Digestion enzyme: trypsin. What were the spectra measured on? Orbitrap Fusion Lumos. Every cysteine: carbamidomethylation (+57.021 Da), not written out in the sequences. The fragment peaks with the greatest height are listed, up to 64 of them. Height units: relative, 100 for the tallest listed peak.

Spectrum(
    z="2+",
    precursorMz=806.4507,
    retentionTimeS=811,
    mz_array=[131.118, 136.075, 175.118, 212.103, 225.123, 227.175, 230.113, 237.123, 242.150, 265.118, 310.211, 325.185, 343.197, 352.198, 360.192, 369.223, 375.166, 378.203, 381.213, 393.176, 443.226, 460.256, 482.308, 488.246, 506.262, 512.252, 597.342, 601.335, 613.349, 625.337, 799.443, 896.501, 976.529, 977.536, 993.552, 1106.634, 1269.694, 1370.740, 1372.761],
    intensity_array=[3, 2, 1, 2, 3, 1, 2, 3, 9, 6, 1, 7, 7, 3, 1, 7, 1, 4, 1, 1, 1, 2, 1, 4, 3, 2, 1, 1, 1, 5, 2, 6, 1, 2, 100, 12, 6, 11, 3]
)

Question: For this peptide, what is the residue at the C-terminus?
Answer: Arginine, symbol R.

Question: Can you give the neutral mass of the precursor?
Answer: The calculation (m/z − 1.00728) × 2 returns 1610.887 Da.

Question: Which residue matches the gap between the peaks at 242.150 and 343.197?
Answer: They sit 101.047 apart, and that matches threonine (T) (residue mass 101.048).

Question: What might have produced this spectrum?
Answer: LQTYLPPSVMLPPR [99%]

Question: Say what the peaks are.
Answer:
175.118 → y1+
369.223 → y3+
482.308 → y4+
613.349 → y5+
799.443 → y7+
896.501 → y8+
993.552 → y9+
1106.634 → y10+
1269.694 → y11+
1370.740 → y12+
242.150 → b2+
343.197 → b3+
506.262 → b4+
352.198 → y3-NH3+
976.529 → y9-NH3+
225.123 → b2-NH3+
325.185 → b3-H2O+
488.246 → b4-H2O+
601.335 → b5-H2O+
212.103 → int QT-H2O
230.113 → int QT
237.123 → int TY-CO
265.118 → int TY
360.192 → int TYL-H2O
375.166 → int QTY-H2O
378.203 → int TYL
381.213 → int PPSV
393.176 → int QTY
512.252 → int PPSVM
625.337 → int PPSVML
136.075 → imm. Y
977.536 → y9-NH3+ iso1

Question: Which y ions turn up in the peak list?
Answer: y1, y3, y4, y5, y7, y8, y9, y10, y11 and y12.

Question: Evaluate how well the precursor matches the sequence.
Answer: Theoretical m/z = 806.4500, thus error = +0.9 ppm.

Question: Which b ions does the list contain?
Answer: b2, b3 and b4.

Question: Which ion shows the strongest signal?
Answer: m/z 993.552 = y9+; the last 9 residues (PPSVMLPPR), charge 1+.